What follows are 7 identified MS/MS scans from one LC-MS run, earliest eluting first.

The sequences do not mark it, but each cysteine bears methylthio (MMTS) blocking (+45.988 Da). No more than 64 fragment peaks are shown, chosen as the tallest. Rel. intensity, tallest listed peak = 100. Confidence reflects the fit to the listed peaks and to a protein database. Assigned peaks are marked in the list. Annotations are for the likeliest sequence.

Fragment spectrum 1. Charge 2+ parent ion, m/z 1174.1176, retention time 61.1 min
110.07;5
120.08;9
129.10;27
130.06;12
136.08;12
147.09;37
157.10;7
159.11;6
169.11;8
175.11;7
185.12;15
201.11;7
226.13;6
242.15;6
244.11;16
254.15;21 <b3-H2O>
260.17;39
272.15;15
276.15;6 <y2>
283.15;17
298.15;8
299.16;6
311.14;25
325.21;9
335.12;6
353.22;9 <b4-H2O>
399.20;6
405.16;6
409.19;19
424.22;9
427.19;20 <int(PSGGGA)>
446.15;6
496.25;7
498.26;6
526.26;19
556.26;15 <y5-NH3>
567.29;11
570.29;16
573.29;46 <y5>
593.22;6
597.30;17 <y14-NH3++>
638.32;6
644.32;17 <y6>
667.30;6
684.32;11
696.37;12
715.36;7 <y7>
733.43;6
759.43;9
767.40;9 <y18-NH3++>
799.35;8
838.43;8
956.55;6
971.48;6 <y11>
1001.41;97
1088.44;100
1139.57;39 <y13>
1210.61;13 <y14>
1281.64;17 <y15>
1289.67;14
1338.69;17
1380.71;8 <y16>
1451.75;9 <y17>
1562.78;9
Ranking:
1. LASVPSGGGAVAVAAPAGGAAAAPAEEK, very likely
Mods: none | Elemental formula: C101H167N29O35 | From protein: Uncharacterized protein (KY290_000448, A0ABQ7WJC5) | Measured neutral mass: 2346.221 Da

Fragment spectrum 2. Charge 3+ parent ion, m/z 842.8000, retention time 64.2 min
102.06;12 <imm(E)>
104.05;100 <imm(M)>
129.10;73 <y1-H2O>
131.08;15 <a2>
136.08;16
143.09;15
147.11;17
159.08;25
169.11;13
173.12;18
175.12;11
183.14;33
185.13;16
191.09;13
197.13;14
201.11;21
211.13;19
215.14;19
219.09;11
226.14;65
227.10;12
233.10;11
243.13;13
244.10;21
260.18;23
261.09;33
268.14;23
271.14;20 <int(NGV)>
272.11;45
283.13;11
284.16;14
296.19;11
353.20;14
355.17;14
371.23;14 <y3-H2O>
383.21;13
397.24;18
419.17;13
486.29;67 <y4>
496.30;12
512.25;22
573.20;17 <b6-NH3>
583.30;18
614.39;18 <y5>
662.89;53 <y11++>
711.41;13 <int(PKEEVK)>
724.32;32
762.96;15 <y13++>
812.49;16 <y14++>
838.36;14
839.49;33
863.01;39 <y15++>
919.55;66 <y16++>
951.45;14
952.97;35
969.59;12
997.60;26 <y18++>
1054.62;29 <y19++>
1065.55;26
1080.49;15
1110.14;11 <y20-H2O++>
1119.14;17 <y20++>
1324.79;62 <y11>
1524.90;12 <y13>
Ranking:
1. ASMENGVLTVTVPKEEVKKPEIK, very likely
Mods: none | Elemental formula: C111H192N28O36S | From protein: SHSP domain-containing protein (KY290_029329, A0ABQ7UMI3) | Measured neutral mass: 2525.378 Da

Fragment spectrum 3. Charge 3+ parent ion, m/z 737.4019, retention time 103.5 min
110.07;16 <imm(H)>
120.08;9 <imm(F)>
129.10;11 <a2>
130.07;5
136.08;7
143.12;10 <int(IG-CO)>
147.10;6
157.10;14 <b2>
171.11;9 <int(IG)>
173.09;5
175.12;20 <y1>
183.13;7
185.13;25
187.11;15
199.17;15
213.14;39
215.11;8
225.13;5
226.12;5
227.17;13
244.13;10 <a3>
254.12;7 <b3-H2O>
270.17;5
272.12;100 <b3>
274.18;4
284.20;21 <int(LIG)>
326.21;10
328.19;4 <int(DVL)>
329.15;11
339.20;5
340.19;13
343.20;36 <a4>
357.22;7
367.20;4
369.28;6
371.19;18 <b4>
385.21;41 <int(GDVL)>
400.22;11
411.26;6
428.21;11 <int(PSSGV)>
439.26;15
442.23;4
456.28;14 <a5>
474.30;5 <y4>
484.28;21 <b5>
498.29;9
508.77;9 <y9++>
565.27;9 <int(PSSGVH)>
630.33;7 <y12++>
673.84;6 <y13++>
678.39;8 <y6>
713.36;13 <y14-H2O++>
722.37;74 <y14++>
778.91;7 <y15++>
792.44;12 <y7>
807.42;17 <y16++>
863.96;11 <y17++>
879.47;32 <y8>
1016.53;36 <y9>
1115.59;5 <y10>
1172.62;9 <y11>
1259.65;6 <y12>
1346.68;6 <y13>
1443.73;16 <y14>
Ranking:
1. VGDVLIGLPSSGVHSNGFSLVR, near certain
Mods: none | Elemental formula: C98H160N28O30 | Measured neutral mass: 2209.184 Da

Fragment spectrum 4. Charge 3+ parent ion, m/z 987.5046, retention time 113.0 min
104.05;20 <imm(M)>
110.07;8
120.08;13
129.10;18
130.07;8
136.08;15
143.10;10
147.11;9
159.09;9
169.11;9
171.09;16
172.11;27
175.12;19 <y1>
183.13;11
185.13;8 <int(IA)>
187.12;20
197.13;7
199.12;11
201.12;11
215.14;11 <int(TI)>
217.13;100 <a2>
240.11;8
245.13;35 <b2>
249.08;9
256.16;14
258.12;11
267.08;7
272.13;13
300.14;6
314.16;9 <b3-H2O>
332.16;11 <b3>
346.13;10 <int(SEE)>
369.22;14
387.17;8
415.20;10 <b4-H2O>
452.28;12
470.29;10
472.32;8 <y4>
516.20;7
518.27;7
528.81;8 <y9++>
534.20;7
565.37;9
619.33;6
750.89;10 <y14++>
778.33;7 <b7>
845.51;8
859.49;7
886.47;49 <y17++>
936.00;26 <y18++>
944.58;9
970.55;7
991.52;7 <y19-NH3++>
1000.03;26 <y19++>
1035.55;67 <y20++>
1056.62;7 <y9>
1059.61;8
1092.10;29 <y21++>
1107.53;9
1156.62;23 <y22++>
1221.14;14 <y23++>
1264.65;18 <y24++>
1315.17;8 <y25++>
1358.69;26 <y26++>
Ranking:
1. MISTSEEIAQVGTISANGDREIGEIIAR, very likely
Mods: none | Elemental formula: C123H210N36O46S | From protein: Chaperonin-60kD, ch60 (KY290_026735, A0ABQ7UXB3) | Measured neutral mass: 2959.492 Da

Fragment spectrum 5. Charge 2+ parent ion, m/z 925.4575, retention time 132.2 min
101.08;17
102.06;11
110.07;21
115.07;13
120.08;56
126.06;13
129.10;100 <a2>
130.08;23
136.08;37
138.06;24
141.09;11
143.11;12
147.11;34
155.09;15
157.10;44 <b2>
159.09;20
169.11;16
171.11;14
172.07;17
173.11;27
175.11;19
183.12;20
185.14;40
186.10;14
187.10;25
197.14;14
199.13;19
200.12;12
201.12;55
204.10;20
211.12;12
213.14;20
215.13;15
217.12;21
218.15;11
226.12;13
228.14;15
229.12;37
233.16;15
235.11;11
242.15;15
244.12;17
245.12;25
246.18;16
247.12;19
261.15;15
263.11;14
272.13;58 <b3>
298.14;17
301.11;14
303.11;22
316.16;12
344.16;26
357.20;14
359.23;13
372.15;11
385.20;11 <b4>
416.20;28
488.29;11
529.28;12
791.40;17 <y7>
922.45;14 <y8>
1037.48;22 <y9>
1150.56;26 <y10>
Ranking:
1. GVDLDSLLDMSTDELVK, very likely
Mods: none | Elemental formula: C78H132N18O31S | Measured neutral mass: 1848.900 Da

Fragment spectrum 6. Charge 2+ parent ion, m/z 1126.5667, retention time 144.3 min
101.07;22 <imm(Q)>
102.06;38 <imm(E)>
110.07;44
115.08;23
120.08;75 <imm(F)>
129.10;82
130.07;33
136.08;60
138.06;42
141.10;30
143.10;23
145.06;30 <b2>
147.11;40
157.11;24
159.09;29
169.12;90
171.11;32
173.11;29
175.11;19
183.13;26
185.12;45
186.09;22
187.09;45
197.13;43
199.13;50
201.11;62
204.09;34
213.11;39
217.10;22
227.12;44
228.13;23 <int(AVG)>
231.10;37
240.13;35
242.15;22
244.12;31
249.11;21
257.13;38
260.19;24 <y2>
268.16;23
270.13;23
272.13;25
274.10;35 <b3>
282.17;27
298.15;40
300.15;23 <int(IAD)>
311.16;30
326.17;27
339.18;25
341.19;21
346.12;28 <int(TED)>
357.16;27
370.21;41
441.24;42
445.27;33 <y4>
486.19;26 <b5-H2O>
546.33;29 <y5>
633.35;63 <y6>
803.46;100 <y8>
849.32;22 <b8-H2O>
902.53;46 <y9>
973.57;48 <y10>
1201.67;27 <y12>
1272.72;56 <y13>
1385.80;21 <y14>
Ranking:
1. SGETEDTFIADLAVGLSTGQIK, near certain
Mods: none | Elemental formula: C97H158N24O37 | Measured neutral mass: 2251.119 Da

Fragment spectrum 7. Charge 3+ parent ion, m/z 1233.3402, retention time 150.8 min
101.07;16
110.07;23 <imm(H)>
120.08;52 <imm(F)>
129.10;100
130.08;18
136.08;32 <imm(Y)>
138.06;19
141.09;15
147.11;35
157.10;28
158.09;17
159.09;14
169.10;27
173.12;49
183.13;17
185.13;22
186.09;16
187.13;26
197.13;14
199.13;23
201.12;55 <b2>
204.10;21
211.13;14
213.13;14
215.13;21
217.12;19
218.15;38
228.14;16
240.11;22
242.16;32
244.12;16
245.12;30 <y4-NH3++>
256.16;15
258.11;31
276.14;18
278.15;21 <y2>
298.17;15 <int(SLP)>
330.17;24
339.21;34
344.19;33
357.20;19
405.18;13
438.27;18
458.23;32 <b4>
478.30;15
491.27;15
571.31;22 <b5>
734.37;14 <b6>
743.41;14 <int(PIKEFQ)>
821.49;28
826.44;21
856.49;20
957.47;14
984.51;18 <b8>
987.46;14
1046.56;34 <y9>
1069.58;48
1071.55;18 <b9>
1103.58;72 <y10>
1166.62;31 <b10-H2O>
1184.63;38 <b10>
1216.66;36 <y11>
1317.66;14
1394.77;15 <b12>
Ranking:
1. SLEQIYLHSLPIKEFQIIDTLIGPSLKDEVMK, very likely
Mods: none | Elemental formula: C170H277N39O50S | Measured neutral mass: 3696.999 Da

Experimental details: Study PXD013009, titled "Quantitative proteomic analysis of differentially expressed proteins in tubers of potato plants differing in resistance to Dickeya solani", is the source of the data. Sample origin: Solanum tuberosum. The study compares tuber proteomes of potato cultivars and diploid Solanum hybrid clones that are highly resistant or susceptible to the soft-rot bacterium Dickeya solani. Tubers were wounded and inoculated with bacteria, mock-inoculated with water, or left intact, and sampled 8 hours later for label-free proteomics. Recorded for this sample: material: tuber tissue. The peptides result from digestion with trypsin. Acquisition was done on Q Exactive.